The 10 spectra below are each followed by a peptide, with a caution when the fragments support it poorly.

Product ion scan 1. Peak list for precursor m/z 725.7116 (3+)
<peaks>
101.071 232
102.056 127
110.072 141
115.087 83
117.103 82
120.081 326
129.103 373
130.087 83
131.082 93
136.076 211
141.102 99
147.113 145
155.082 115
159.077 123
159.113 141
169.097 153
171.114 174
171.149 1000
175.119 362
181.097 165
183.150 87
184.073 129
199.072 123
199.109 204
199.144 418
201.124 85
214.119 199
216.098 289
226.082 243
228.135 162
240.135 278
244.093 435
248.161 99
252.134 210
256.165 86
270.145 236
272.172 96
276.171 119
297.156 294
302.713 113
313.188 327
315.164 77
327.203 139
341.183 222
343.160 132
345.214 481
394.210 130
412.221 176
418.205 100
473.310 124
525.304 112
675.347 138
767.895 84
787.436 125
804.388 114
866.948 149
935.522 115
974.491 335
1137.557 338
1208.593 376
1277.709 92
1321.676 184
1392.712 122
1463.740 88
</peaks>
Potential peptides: none found

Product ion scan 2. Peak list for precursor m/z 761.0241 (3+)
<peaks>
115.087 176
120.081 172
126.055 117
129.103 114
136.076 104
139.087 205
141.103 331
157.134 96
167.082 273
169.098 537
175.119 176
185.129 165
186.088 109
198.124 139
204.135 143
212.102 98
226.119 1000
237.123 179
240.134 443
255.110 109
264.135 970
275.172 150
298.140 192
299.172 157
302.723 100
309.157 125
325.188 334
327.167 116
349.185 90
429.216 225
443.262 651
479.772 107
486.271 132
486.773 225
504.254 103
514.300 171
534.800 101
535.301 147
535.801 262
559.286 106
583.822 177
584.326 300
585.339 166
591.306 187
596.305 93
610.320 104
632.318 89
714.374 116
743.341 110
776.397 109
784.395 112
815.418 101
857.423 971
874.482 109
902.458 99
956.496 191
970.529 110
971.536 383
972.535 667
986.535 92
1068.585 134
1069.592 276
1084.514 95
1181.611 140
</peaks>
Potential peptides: unknown

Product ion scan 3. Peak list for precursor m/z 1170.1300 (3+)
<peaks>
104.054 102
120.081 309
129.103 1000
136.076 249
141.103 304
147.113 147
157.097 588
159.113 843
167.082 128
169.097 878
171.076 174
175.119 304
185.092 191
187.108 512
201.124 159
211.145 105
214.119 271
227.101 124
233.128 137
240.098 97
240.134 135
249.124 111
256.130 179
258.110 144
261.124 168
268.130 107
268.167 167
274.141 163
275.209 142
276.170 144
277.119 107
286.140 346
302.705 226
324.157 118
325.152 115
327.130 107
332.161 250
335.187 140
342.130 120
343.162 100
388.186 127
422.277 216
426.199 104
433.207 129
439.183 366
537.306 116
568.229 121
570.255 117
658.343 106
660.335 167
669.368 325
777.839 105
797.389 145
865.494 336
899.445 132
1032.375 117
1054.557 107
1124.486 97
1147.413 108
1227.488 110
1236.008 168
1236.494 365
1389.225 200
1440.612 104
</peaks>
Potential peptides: no confident match

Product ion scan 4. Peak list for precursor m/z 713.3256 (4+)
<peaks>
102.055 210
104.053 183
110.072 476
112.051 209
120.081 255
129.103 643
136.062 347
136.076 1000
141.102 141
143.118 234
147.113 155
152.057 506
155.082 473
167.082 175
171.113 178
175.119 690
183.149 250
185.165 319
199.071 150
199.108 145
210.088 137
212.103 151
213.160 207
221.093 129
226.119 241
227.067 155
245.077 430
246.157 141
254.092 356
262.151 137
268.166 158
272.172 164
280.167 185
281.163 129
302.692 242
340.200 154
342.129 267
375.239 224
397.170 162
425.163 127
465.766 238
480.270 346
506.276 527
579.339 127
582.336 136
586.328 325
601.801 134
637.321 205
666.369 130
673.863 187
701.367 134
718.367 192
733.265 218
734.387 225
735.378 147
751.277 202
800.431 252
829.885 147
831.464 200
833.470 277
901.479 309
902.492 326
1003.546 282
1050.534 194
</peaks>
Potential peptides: unidentified

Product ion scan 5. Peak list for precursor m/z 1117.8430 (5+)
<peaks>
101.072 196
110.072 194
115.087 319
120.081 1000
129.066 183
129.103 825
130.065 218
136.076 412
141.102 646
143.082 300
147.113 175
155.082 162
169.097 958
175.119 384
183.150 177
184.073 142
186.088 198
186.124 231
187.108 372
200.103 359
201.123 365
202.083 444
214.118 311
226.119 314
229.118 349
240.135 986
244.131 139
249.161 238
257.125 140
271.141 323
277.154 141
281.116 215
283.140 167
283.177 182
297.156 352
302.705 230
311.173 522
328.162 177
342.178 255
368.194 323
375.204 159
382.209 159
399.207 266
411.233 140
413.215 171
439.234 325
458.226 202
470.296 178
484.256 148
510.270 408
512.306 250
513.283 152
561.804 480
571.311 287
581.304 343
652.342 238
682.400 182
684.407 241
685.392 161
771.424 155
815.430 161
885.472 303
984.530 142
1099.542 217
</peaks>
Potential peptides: no confident match

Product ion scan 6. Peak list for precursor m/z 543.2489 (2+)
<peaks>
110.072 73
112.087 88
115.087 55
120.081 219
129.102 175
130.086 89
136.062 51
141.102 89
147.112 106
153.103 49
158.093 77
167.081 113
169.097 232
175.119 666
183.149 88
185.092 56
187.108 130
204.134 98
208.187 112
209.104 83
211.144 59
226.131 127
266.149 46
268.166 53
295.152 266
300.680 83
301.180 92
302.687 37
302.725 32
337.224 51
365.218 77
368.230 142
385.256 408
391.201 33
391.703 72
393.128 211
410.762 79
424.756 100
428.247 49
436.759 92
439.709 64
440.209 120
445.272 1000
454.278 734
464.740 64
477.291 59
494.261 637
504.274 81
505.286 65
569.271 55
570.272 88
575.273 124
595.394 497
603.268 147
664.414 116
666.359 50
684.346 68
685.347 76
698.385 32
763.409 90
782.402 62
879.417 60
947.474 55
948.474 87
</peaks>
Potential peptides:
1. S(+79.97)RS(+79.97)PIPIR, fairly high, 95%
Calculated monoisotopic mass: 1084.4832 Da
Labelled peaks: 112.09 (immonium R-17); 158.09 (y1-17); 175.12 (y1); 226.13 (b2-98); 368.23 (y3-17); 385.26 (y3); 393.13 (b3-98); 410.76 (y7-98(2+)); 494.26 (precursor-98(2+)); 595.39 (y5); 603.27 (b5-98); 664.41 (y6-98)

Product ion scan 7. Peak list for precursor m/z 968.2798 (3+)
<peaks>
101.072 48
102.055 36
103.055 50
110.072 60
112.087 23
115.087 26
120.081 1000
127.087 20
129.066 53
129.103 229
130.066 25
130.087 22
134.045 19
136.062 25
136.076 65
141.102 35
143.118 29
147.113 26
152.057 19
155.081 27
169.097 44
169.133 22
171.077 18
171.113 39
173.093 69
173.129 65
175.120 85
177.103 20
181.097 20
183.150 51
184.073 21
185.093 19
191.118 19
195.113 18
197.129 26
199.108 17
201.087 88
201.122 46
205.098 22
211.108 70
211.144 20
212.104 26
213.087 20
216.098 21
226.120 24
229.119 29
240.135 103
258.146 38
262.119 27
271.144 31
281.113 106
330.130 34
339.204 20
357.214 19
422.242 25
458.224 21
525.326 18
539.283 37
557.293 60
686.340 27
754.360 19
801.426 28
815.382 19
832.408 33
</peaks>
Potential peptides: unidentified

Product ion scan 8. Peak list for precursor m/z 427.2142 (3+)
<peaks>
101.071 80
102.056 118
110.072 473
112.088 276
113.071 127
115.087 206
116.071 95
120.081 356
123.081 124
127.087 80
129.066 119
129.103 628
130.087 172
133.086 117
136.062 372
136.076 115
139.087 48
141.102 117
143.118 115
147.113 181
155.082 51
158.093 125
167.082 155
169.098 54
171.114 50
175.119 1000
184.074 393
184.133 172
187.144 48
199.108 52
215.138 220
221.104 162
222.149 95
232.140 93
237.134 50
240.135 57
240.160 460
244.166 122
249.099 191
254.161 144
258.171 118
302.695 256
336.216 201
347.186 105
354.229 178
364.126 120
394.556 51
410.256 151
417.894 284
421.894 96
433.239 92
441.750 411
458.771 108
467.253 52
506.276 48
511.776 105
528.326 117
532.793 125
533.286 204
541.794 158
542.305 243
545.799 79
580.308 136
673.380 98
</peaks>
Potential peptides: none found

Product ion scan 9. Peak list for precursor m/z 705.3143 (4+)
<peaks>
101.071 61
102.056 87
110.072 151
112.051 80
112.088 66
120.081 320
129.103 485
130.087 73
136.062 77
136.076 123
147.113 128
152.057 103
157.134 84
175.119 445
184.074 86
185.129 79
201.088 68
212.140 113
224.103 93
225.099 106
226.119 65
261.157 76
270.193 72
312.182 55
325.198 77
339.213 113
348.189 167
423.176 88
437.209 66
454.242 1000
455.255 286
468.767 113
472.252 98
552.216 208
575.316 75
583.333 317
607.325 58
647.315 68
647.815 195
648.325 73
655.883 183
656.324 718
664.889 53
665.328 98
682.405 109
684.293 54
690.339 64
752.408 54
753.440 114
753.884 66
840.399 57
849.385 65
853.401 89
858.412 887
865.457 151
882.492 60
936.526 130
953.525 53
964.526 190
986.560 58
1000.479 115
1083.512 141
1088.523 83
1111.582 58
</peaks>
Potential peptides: none found

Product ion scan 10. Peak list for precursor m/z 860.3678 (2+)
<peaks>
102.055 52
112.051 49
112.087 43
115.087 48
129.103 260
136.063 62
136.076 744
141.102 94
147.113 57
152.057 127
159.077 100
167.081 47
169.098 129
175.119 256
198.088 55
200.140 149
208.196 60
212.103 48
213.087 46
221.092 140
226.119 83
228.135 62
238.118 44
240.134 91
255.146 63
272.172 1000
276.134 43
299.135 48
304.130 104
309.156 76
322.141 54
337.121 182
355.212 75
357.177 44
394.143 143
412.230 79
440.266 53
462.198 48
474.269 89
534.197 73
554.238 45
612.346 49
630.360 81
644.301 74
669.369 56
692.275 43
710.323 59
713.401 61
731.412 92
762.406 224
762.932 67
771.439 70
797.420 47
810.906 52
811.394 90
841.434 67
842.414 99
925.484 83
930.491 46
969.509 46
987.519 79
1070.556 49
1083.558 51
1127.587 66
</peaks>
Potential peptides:
1. (+42.01)-MYGTGTGAQTGVTT(+79.97)PR, low, 60%
2. (+42.01)-MYGTGT(+79.97)GAQTGVTTPR, very low, 20%
These differ only in where the modification sits.
Labelled peaks (best match): 112.09 (immonium R-17); 136.08 (immonium Y); 159.08 (int GT); 175.12 (y1); 221.09 (int YG); 255.15 (y2-17); 272.17 (y2); 304.13 (int YGT-18); 322.14 (int YGT); 337.12 (b2); 355.21 (y3-98); 394.14 (b3); 534.20 (b5-18); 554.24 (y4); 612.35 (y6-98); 692.28 (b7-18); 710.32 (y6); 713.40 (y7-98); 969.51 (y10-98); 1070.56 (y11-98); 1127.59 (y12-98)

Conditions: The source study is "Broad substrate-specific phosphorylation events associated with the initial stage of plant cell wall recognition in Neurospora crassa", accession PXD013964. Sample origin: Neurospora crassa. Enzymatic digestion was performed using trypsin. Instrument for these spectra: Q Exactive.